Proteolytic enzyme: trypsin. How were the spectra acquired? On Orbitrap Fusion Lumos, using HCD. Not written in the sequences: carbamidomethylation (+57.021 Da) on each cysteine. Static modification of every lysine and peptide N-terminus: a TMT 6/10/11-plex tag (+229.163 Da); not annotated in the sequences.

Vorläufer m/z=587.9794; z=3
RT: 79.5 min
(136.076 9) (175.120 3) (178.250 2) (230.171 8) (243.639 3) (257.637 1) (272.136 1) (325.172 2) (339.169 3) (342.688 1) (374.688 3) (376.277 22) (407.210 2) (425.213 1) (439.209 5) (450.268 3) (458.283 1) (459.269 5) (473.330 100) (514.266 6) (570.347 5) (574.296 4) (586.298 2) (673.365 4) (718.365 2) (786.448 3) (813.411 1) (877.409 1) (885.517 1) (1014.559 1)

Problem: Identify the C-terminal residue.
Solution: R, that is, arginine.

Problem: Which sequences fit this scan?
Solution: M[Oxidation]HYAEVLVDVANR
Posterior probability: 0.99

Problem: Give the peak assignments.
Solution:
mz,ion
136.076,immonium Y
175.120,y1
230.171,intact tag
257.637,b2++
272.136,y2-NH3
339.169,b3++
374.688,b4++
439.209,b5++
450.268,b2-CH4SO
459.269,y4
514.266,b2
574.296,y5
673.365,y6
786.448,y7
813.411,b5-CH4SO
877.409,b5
885.517,y8
1014.559,y9

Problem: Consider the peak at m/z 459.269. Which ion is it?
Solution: The peak at m/z 459.269 is assigned to y4, which represents the last 4 residues (VANR), charge 1+.

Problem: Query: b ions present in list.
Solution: b2, b3, b4 and b5.

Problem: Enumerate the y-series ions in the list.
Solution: y1, y4, y5, y6, y7, y8 and y9.

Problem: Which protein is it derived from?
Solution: Replication restart protein PriA (priA, B8FS82), residues 1 to 13.